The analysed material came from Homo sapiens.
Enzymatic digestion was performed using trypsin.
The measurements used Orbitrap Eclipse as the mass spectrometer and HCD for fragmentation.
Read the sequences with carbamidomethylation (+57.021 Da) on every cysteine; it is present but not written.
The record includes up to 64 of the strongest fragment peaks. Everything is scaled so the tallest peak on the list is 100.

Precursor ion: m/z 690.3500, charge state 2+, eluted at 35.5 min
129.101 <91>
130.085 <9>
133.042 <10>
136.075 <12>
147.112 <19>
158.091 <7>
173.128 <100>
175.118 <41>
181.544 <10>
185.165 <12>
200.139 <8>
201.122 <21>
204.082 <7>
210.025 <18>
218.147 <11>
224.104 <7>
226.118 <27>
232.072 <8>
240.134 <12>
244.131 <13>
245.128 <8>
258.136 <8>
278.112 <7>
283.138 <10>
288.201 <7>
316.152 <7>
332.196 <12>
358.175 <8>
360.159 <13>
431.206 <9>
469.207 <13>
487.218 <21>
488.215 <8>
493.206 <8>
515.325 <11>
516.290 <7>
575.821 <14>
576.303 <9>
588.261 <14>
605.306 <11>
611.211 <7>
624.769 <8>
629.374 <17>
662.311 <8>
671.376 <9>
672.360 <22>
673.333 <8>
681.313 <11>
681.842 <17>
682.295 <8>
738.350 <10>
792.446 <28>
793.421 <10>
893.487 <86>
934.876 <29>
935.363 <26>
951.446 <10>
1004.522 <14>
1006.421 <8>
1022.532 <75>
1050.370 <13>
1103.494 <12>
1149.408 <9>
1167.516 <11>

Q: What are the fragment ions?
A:
175.118: y1 +R
288.201: y2 +I
515.325: y4 +NI
629.374: y5 +N
792.446: y6 +Y
893.487: y7 +T
1022.532: y8 +E
575.821: y9++ +K
358.175: b4
487.218: b5 +E
588.261: b6 +T
158.091: y1-NH3
1004.522: y8-H2O
469.207: b5-H2O
681.842: p-NH3++
493.206: internal TYNN
136.075: Y immonium

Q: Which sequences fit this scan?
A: GGDKETYNNIIR - very high, 99%

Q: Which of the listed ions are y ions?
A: y1, y2, y4, y5, y6, y7, y8 and y9.

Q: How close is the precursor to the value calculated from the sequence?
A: A theoretical m/z of 690.3493 puts the error at +1.0 ppm.

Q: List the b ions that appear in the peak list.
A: b4, b5 and b6.

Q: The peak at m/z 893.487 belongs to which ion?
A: For m/z 893.487, the assignment is y7: the last 7 residues (TYNNIIR), charge 1+.